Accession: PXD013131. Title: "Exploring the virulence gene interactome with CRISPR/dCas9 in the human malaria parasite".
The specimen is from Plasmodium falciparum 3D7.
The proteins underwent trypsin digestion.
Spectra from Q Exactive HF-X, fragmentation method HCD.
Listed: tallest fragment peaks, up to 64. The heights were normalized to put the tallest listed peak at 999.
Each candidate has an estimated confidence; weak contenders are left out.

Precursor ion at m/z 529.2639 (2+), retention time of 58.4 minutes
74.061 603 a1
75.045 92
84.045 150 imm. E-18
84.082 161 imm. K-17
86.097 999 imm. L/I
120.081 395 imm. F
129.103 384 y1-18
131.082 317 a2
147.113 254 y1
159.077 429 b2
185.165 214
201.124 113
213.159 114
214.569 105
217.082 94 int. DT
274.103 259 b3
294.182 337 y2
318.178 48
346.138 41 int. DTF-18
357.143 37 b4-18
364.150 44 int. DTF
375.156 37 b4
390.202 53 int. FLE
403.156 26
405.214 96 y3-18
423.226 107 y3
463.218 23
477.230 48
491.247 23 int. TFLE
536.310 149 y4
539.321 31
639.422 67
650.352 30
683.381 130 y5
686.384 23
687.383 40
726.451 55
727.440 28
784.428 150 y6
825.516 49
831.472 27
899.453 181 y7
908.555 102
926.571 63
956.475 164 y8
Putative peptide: TGDTFLEFK
Estimated confidence: 99%
Mods: none; Calculated monoisotopic mass: 1056.5128 Da; Mass error: +0.4 ppm; Matched intensity: 81%; Bonds covered: 8 of 8; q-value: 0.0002; Source protein: Nascent polypeptide-associated complex subunit beta (PF3D7_1426100, Q8ILK2); Residues: 73-81; Organism: Plasmodium falciparum; Observed mass: 1056.513 Da; Order taken from the database: none